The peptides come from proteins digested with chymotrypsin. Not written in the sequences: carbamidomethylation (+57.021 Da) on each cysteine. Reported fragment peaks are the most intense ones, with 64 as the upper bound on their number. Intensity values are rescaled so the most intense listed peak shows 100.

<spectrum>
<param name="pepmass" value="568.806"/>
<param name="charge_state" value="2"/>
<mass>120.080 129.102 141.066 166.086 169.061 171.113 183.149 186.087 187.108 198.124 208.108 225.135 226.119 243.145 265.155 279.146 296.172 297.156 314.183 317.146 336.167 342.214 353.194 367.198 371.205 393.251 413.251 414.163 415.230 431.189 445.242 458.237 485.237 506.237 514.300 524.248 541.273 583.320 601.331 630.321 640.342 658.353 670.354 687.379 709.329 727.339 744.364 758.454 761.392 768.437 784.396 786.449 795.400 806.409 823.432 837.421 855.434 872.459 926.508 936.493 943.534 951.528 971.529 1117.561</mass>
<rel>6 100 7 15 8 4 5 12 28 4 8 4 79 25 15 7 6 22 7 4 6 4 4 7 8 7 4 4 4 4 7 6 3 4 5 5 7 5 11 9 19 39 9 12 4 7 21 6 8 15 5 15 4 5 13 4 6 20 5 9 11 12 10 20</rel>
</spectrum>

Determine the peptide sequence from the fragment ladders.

Since the precursor at m/z 568.806 has charge 2+, its neutral mass is 1135.597 Da.

The y-ion series, read from the C-terminus, with a start of 19.018 (water plus a proton):
y1 166.086: +147.068 = F
y2 265.155: +99.069 = V
y3 393.251: +128.096 = K
y(n) 823.432: +430.181 = a stretch that the mass alone does not identify
y(n) 951.528: +128.096 = K
Subtract the last y ion from the whole peptide (MH+): 185.08 = a gap consistent with A + N, or G + Q

Beginning at a proton (1.007), read the b ions from the N-terminus:
b2 186.087: +185.080 = a gap consistent with A + N, or G + Q
b3 314.183: +128.096 = K
b4 371.205: +57.022 = G
b5 458.237: +87.032 = S
b7 630.321: +172.084 = a gap consistent with A + T
b8 744.364: +114.043 = N
b9 872.459: +128.095 = K
b10 971.529: +99.070 = V
End of the b ladder to MH+ - H2O: 147.07 = F

Partial sequence: (185.080 Da)KGS(172.084 Da)NKVF.

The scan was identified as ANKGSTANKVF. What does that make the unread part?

185.080 = AN (calculated 185.080)
172.084 = TA (calculated 172.085)
Total: 1135.599 Da calculated, 1135.597 Da from the precursor.

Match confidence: secure, 99%
Fragment matches: {"120.080": "imm F", "166.086": "y1+", "169.061": "b2-NH3+", "186.087": "b2+", "265.155": "y2+", "296.172": "b3-H2O+", "297.156": "b3-NH3+", "314.183": "b3+", "317.146": "int GSTA", "342.214": "int NKV", "353.194": "b4-H2O+", "371.205": "b4+", "393.251": "y3+", "413.251": "int ANKV", "415.230": "int TANK", "458.237": "b5+", "541.273": "b6-H2O+", "630.321": "b7+", "727.339": "b8-NH3+", "744.364": "b8+", "806.409": "y8-NH3+", "823.432": "y8+", "855.434": "b9-NH3+", "872.459": "b9+", "943.534": "a10+", "951.528": "y9+", "971.529": "b10+"}